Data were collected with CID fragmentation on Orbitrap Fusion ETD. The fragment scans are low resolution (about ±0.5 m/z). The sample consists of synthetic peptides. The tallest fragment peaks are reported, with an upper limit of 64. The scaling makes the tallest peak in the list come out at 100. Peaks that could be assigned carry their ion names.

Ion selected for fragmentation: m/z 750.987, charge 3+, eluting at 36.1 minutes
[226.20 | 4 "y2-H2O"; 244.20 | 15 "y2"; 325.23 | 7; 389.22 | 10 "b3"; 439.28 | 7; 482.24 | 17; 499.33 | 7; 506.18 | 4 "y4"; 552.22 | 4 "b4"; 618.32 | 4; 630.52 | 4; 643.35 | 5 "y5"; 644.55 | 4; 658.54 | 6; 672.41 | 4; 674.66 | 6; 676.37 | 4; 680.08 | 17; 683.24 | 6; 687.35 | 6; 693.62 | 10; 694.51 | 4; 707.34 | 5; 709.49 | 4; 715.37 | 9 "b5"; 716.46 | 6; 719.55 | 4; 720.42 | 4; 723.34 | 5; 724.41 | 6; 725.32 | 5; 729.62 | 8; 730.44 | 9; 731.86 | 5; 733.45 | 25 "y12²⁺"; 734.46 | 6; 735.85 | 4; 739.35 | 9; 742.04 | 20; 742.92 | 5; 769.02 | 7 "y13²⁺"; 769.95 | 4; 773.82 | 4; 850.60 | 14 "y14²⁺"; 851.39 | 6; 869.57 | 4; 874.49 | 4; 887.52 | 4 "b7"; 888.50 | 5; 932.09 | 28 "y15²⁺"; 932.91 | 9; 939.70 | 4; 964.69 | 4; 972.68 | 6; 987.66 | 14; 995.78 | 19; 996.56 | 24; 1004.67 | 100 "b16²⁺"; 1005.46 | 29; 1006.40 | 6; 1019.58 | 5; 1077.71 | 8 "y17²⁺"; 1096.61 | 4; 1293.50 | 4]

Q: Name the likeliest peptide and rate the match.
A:
- PYQYYATDC(cam)LDAFHM(ox)DPK | near certain

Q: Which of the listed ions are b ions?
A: b3, b4, b5, b7 and b16.